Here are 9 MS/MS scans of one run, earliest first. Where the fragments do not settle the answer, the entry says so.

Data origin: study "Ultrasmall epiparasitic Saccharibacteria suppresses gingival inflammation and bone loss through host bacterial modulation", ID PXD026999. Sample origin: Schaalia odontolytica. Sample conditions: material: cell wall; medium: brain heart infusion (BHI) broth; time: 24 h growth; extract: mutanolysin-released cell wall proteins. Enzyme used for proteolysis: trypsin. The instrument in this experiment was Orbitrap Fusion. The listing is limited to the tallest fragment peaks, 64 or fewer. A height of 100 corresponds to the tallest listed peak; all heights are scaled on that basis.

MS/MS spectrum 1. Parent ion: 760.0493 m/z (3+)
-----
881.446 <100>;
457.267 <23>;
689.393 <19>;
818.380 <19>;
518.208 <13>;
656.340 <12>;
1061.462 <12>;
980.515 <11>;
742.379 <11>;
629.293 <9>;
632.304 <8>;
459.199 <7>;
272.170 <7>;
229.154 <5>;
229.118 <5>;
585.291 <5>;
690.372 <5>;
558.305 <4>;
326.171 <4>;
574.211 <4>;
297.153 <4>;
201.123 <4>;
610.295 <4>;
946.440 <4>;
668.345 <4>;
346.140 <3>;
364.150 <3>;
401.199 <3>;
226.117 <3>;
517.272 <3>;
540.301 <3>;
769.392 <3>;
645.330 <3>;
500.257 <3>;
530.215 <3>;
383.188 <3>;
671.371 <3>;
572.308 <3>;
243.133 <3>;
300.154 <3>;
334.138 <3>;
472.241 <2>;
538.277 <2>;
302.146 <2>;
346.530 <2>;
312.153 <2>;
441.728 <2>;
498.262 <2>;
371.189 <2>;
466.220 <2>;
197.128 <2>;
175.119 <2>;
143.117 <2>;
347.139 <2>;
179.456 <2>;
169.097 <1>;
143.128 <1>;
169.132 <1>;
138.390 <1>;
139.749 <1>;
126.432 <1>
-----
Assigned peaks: [(175.119, "y1 +R"), (272.170, "y2 +P"), (585.291, "y5 +SPE"), (656.340, "y6 +A"), (881.446, "y8 +PQ"), (980.515, "y9 +V"), (229.118, "b2 +VE"), (300.154, "b3 +A"), (401.199, "b4 +T"), (498.262, "b5 +P"), (383.188, "b4-H2O"), (201.123, "a2"), (169.097, "int. PA"), (169.132, "int. VP-CO"), (197.128, "int. VP"), (226.117, "int. PQ"), (297.153, "int. PAQ"), (326.171, "int. EVP")]
Sequence: VEATPAQATQATEVPQASPEPR
Confidence: high
Explained intensity: 45%
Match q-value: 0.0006

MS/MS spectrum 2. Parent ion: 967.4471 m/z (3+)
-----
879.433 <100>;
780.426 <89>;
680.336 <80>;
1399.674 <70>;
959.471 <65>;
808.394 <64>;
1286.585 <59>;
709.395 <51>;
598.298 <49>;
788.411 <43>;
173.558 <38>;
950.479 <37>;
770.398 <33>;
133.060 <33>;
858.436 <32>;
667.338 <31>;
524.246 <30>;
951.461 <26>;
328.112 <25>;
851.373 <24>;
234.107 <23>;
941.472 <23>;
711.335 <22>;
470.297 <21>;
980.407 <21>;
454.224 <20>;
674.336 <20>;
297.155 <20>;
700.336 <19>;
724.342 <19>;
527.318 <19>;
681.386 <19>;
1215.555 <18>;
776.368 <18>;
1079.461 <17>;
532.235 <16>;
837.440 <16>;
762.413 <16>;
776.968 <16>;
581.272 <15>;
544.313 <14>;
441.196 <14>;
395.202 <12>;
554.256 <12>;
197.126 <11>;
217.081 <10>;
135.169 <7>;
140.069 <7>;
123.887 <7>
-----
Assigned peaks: [(297.155, "y5(2+)"), (680.336, "y6 +S"), (808.394, "y8 +AG"), (879.433, "y9 +A")]
Sequence: PIFTEDELDTPLDYESVGAAGSM(+15.99)LGTR
Confidence: low

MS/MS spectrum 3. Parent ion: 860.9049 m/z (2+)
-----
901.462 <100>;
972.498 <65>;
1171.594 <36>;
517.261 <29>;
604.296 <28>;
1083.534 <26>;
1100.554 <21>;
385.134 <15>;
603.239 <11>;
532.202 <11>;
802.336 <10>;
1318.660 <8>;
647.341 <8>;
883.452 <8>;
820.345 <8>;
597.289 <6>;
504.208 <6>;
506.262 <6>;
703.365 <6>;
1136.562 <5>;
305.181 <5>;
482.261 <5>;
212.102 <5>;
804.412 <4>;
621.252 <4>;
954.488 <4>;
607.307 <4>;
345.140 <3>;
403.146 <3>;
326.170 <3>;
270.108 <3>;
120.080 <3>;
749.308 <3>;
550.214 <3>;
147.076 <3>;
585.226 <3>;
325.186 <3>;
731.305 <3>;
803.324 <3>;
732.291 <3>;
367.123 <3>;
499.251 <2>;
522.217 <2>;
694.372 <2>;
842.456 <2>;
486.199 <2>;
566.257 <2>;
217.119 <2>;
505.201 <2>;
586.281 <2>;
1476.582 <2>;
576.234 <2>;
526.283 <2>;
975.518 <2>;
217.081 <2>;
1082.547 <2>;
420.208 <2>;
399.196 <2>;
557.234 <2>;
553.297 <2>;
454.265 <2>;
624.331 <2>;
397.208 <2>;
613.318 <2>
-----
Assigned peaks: [(305.181, "y3 +GTK"), (420.208, "y4 +D"), (517.261, "y5 +P"), (604.296, "y6 +S"), (703.365, "y7 +V"), (804.412, "y8 +T"), (901.462, "y9 +P"), (972.498, "y10 +A"), (1100.554, "y11 +Q"), (1171.594, "y12 +A"), (1318.660, "y13 +F"), (403.146, "b4"), (550.214, "b5 +F"), (621.252, "b6 +A"), (749.308, "b7 +Q"), (820.345, "b8 +A"), (499.251, "y5-H2O"), (586.281, "y6-H2O"), (883.452, "y9-H2O"), (954.488, "y10-H2O"), (1082.547, "y11-H2O"), (1083.534, "y11-NH3"), (270.108, "b3-H2O"), (385.134, "b4-H2O"), (532.202, "b5-H2O"), (603.239, "b6-H2O"), (731.305, "b7-H2O"), (802.336, "b8-H2O"), (803.324, "b8-NH3"), (522.217, "a5"), (217.081, "int. TD"), (482.261, "int. PTVSP"), (597.289, "int. PTVSPD"), (120.080, "Imm-F")]
Sequence: EGTDFAQAPTVSPDGTK
Confidence: very high
Explained intensity: 84%
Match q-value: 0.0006
Termini: one end was not made by the enzyme

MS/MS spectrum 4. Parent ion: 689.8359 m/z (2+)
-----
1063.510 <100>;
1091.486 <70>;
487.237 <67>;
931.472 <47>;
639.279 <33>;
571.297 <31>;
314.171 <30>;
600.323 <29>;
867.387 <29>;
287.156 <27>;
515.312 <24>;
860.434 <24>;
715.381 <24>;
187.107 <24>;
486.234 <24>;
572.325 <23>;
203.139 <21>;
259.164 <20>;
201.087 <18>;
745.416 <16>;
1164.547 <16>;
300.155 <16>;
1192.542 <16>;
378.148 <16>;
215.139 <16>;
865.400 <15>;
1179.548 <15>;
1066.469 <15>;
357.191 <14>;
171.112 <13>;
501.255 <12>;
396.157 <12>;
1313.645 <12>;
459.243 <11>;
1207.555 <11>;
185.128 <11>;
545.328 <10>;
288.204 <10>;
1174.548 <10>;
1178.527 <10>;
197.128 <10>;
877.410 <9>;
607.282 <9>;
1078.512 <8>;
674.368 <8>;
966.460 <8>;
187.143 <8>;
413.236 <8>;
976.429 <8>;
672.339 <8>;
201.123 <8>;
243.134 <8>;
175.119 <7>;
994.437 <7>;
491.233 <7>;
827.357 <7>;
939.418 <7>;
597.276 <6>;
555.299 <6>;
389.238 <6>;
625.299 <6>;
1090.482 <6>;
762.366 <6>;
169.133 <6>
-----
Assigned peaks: [(389.238, "y3 +EIK"), (545.328, "y5 +GV"), (674.368, "y6 +E"), (745.416, "y7 +A"), (860.434, "y8 +D"), (931.472, "y9 +A"), (1078.512, "y10 +M(+15.99)"), (1207.555, "y11 +E"), (171.112, "b2 +VA"), (300.155, "b3 +E")]
Sequence: VAEM(+15.99)ADAEGVEIK as its M+1 isotope
Confidence: high
Explained intensity: 14%
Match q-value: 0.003

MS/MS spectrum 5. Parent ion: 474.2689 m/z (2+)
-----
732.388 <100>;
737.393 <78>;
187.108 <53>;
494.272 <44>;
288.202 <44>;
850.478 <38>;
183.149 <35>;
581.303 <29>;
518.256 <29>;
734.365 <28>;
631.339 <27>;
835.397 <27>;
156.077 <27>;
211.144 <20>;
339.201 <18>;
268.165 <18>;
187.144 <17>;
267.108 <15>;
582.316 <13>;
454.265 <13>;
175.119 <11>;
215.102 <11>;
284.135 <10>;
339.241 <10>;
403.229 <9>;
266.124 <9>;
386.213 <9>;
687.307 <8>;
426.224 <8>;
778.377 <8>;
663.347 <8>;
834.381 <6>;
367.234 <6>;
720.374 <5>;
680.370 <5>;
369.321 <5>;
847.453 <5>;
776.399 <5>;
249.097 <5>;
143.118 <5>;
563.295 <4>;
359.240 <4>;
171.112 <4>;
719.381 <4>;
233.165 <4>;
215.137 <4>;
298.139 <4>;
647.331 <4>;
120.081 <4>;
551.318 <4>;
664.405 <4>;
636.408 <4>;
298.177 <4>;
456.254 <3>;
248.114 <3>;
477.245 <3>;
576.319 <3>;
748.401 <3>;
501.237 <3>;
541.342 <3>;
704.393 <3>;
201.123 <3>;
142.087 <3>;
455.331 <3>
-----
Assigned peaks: [(156.077, "y1 +H"), (284.135, "y2 +Q"), (494.272, "y4 +PI"), (581.303, "y5 +S"), (680.370, "y6 +V"), (737.393, "y7 +G"), (850.478, "y8 +L"), (211.144, "b2 +PL"), (268.165, "b3 +G"), (367.234, "b4 +V"), (454.265, "b5 +S"), (551.318, "b6 +P"), (664.405, "b7 +I"), (266.124, "y2-H2O"), (267.108, "y2-NH3"), (477.245, "y4-NH3"), (563.295, "y5-H2O"), (663.347, "y6-NH3"), (719.381, "y7-H2O"), (720.374, "y7-NH3"), (183.149, "a2"), (339.241, "a4"), (636.408, "a7"), (143.118, "int. LG-CO"), (171.112, "int. LG"), (187.108, "int. VS"), (298.177, "int. SPI"), (339.201, "int. PIQ")]
Sequence: PLGVSPIQH
Confidence: very high
Explained intensity: 52%
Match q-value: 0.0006

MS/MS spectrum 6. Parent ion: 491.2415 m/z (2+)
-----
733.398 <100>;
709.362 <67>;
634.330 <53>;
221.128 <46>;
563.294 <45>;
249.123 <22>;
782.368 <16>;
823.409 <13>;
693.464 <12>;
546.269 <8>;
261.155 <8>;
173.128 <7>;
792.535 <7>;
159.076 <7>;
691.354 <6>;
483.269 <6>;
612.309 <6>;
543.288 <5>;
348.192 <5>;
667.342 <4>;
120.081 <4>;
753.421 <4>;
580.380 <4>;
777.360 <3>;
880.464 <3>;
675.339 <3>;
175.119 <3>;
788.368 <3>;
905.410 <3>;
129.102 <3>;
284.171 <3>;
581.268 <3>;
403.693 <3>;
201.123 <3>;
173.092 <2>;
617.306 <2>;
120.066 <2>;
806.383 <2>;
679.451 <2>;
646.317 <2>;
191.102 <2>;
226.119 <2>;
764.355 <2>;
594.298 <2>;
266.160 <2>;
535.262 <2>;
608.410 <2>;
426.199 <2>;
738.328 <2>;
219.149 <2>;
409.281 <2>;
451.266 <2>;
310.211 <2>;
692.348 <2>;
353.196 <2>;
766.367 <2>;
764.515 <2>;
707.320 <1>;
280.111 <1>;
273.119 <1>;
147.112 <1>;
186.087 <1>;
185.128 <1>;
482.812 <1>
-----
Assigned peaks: [(147.112, "y1 +K"), (284.171, "y2 +H"), (483.269, "y4 +AQ"), (612.309, "y5 +E"), (709.362, "y6 +P"), (823.409, "y7 +N"), (159.076, "b2 +SA"), (273.119, "b3 +N"), (129.102, "y1-H2O"), (266.160, "y2-H2O"), (594.298, "y5-H2O"), (691.354, "y6-H2O"), (806.383, "y7-NH3"), (403.693, "y7-NH3(2+)"), (426.199, "int. PEAQ")]
Sequence: SANPEAQHK
Confidence: very high
Explained intensity: 23%
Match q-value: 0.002
Termini: one end was not made by the enzyme

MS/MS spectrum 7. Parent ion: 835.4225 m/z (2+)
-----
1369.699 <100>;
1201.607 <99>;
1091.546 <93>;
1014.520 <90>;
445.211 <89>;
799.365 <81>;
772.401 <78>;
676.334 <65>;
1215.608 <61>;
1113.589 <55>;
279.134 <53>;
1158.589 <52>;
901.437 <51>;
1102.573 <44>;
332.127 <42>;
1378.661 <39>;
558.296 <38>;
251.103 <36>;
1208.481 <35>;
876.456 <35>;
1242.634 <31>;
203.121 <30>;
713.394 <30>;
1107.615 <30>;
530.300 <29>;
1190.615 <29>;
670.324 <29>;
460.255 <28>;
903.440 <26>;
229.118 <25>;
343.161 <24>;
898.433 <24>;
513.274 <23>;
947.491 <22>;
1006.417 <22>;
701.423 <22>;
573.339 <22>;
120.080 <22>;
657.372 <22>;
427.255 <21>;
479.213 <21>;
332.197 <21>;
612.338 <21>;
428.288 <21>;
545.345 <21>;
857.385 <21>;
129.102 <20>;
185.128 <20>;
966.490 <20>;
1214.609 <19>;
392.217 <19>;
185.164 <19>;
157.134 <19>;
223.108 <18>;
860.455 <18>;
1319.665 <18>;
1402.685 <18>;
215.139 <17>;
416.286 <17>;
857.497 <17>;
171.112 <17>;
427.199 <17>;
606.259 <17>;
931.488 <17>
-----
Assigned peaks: [(657.372, "y7"), (772.401, "y8 +D"), (901.437, "y9 +E"), (1014.520, "y10 +L"), (1113.589, "y11 +V"), (1242.634, "y12 +E")]
Sequence: AGLDAEVLEDLGGSAPR
Confidence: high
Explained intensity: 15%
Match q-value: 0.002

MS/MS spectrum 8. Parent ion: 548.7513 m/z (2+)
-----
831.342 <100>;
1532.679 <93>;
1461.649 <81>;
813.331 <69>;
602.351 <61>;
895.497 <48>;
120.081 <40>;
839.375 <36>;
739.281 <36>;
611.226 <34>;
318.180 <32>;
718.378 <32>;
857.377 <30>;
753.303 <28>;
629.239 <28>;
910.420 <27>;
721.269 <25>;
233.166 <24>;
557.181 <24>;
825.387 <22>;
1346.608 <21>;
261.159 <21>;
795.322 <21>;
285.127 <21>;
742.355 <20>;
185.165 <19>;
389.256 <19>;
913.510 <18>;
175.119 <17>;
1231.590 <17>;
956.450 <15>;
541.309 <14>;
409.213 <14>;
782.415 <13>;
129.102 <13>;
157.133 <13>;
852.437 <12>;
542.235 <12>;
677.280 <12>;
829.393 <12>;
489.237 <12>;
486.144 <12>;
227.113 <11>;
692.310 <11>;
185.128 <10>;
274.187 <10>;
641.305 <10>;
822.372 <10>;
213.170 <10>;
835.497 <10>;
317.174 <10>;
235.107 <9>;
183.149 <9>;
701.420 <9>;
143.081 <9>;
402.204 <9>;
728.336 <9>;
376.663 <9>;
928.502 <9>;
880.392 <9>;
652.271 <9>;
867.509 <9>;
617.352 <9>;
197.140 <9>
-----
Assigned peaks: [(692.310, "y6"), (839.375, "y7 +F"), (910.420, "y8 +A"), (129.102, "y1-H2O"), (120.081, "Imm-F")]
Sequence: WAFEETDAK
Confidence: moderate

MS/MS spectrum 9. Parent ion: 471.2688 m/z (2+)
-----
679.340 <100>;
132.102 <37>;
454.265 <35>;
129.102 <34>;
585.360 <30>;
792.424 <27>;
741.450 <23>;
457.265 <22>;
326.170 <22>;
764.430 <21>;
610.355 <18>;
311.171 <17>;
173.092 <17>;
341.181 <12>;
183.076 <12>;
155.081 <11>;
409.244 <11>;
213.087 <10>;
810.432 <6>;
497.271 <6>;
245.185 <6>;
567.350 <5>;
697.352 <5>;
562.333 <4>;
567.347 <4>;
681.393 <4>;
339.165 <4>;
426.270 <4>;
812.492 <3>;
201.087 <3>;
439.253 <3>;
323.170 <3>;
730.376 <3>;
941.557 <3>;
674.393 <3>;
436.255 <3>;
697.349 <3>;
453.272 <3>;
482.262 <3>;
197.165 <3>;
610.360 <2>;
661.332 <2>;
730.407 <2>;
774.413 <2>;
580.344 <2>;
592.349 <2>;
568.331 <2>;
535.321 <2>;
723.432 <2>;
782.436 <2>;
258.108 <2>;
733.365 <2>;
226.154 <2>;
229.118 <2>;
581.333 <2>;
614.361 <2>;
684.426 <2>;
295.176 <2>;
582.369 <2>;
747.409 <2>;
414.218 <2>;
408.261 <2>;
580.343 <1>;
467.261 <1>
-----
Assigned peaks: [(132.102, "y1 +L"), (245.185, "y2 +L"), (457.265, "y4 +PD"), (585.360, "y5 +K"), (684.426, "y6 +V"), (741.450, "y7 +G"), (812.492, "y8 +A"), (201.087, "b2 +EA"), (258.108, "b3 +G"), (697.352, "b7"), (810.432, "b8 +L"), (439.253, "y4-H2O"), (567.350, "y5-H2O"), (568.331, "y5-NH3"), (183.076, "b2-H2O"), (339.165, "b4-H2O"), (467.261, "b5-H2O"), (679.340, "b7-H2O"), (792.424, "b8-H2O"), (173.092, "a2"), (782.436, "a8"), (213.087, "int. PD"), (226.154, "int. KP"), (229.118, "int. DL"), (326.170, "int. PDL"), (341.181, "int. KPD"), (454.265, "int. KPDL")]
Sequence: EAGVKPDLL
Confidence: very high
Explained intensity: 67%
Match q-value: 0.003
Termini: one end was not made by the enzyme